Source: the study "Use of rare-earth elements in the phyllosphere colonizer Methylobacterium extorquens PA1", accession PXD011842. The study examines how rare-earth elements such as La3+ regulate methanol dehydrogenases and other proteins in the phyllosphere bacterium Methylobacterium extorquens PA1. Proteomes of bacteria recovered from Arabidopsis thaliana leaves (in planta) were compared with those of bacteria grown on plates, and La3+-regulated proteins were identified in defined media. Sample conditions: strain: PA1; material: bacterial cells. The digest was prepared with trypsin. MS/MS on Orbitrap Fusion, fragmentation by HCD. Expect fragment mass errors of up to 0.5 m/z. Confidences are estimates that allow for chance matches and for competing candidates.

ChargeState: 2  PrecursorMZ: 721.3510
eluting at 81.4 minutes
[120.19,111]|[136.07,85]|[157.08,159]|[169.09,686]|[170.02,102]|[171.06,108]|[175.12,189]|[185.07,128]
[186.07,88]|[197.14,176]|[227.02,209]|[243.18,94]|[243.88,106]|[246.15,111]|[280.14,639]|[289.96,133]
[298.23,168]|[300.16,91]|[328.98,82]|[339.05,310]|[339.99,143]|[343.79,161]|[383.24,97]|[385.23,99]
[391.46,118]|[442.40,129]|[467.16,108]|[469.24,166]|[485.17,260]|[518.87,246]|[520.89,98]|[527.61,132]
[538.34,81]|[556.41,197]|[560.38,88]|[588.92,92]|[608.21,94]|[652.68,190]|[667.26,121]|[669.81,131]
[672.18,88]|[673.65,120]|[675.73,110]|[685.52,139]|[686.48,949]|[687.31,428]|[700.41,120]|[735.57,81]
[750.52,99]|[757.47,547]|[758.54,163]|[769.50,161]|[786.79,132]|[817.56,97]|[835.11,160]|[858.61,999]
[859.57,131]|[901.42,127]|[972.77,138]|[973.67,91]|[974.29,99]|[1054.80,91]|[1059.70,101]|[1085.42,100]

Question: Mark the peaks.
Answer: [(175.12, "y1 +R"), (686.48, "y6"), (343.79, "y6²⁺"), (757.47, "y7 +A"), (858.61, "y8 +T"), (1054.80, "y10 +PV"), (485.17, "b4"), (685.52, "b6 +VT"), (157.08, "y1-H2O"), (467.16, "b4-H2O"), (556.41, "a5"), (120.19, "imm F"), (687.31, "y6 13C"), (758.54, "y7 13C"), (859.57, "y8 13C")]

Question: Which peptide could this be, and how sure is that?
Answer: [-17.0265]-QFEPVTAPGLEDR 99%

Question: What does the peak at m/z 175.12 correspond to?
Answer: The peak at m/z 175.12 belongs to y1, i.e. the last residue (R), charge 1+.

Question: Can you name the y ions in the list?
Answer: y1, y6, y7, y8 and y10.

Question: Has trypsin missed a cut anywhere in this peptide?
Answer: No site was missed.

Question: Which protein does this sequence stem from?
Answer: Uncharacterized protein (KEC54_23535, A0A1P8QP89), residues 89 to 101; it is shared, with other genes numbering 1.